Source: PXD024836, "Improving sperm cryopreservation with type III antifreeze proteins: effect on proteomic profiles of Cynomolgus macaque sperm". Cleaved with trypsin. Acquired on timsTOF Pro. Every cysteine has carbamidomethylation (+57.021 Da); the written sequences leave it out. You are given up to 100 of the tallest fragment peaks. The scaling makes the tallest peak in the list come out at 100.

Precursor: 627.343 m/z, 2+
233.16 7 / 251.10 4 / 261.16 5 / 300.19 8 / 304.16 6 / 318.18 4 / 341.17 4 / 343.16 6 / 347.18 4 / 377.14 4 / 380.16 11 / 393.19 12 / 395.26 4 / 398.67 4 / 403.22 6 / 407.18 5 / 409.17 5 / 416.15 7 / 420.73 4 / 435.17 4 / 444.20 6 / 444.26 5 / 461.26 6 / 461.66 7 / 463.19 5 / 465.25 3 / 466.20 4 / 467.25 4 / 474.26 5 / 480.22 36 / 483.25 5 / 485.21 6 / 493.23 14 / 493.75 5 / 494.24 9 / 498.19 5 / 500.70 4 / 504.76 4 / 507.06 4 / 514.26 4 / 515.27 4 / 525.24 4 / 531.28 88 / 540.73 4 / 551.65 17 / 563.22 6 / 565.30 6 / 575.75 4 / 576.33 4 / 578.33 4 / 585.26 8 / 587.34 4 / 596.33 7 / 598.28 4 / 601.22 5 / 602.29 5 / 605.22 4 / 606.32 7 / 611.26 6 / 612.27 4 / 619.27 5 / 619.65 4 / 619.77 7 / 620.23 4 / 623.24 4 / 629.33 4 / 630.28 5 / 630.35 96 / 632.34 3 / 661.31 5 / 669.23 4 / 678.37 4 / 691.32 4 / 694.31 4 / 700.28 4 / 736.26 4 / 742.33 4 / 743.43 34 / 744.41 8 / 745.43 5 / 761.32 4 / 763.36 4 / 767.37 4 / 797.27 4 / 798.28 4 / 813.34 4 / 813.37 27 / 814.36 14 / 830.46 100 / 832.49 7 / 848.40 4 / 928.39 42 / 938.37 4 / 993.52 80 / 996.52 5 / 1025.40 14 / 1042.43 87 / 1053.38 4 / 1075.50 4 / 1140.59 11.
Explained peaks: 261.16 b2 | 304.16 y2 | 403.22 y3 | 474.26 y4 | 493.23 b4-H2O | 514.26 y5-NH3 | 531.28 y5 | 606.32 b5-H2O | 630.35 y6 | 743.43 y7 | 830.46 y8 | 993.52 y9 | 1140.59 y10
Likeliest peptide: LFYSLVGAVER
Certainty: 99%
Next best: none
Calculated mass: 1252.6816 Da | Backbone bonds with an ion: 9 of 10 | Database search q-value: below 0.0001